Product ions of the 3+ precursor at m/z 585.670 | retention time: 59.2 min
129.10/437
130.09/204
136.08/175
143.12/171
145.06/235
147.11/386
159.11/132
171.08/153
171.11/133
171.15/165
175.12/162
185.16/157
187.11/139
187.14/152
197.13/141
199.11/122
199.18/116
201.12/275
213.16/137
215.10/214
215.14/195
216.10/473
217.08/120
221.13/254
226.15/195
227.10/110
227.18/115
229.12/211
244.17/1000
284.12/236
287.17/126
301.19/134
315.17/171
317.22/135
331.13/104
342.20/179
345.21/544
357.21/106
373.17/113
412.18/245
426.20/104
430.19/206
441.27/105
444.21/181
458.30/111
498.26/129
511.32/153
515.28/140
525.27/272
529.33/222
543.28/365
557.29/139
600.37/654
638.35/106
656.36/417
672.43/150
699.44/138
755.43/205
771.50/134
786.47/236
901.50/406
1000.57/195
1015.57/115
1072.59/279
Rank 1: SGAVDLIVVDSVAALTPK (99%)
Formula: C78H135N19O26 | Theoretical neutral mass: 1753.9826 Da | Intensity explained: 78% | Bond coverage: 16 of 17 | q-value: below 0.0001 | Observed mass: 1753.988 Da | Residues the ladder does not order: S1-G2
What each peak is: 129.10: y1-H2O, 130.09: y1-NH3, 143.12: AV-CO internal, 145.06: b2, 147.11: y1, 159.11: SV-CO internal, 171.11: AV internal, 185.16: IV-CO internal, 187.11: SV internal, 187.14: LT-CO internal, 197.13: LT-H2O internal, 199.11: TP internal, 199.18: LI-CO internal, 201.12: DL-CO internal, 213.16: IV internal, 215.10: VD internal, 215.14: LT internal, 216.10: b3, 226.15: y2-H2O, 227.18: LI internal, 229.12: DL internal, 244.17: y2, 287.17: a4, 315.17: b4, 342.20: DLI internal, 345.21: y3, 357.21: AALT internal, 373.17: DSVA internal, 412.18: b5-H2O, 430.19: b5, 441.27: y4-NH3, 458.30: y4, 511.32: y5-H2O, 515.28: a6, 525.27: b6-H2O, 529.33: y5, 543.28: b6, 600.37: y6, 638.35: b7-H2O, 656.36: b7, 699.44: y7, 755.43: b8, 786.47: y8, 901.50: y9, 1000.57: y10

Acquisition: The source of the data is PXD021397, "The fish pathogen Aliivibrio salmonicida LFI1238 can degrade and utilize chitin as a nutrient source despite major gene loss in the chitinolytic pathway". The sample is from Aliivibrio salmonicida LFI1238. The sample: strain: LFI1238; medium: minimal medium with 1% beta-chitin as sole carbon source; time: mid-exponential phase. For digestion, trypsin was used. Which instrument and fragmentation? Q Exactive and HCD.